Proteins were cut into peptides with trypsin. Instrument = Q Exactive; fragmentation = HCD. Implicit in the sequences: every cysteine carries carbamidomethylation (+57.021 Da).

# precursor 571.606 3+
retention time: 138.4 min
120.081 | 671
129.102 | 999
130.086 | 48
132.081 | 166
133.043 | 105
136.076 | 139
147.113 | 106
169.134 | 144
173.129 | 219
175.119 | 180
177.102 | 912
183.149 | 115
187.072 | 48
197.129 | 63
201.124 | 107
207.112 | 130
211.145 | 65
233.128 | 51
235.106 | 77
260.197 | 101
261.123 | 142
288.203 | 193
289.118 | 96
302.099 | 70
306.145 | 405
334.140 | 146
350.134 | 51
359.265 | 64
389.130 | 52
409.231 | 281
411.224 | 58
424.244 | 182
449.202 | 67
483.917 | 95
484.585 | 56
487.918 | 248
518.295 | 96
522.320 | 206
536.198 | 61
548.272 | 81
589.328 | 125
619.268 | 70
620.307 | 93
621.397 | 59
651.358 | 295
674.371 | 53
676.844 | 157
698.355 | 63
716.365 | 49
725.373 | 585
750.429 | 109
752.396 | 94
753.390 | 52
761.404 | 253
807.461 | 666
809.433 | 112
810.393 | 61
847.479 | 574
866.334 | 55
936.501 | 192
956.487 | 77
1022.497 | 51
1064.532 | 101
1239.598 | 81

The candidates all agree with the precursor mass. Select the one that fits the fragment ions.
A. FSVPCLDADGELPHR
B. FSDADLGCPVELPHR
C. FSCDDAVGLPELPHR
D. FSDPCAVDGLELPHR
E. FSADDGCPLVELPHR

Answer B: FSDADLGCPVELPHR.

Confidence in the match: almost certain, 99%
Ions assigned: y1 = 175.12, y3 = 409.23, y4 = 522.32, y5 = 651.36, y6 = 750.43, y7 = 847.48, y7++ = 424.24, y9 = 1064.53, b2 = 235.11, b3 = 350.13, b5 = 536.20, b8 = 866.33, a2 = 207.11, internal DAD = 302.10, internal SDAD = 389.13, imm(F) = 120.08, imm(C(cam)) = 133.04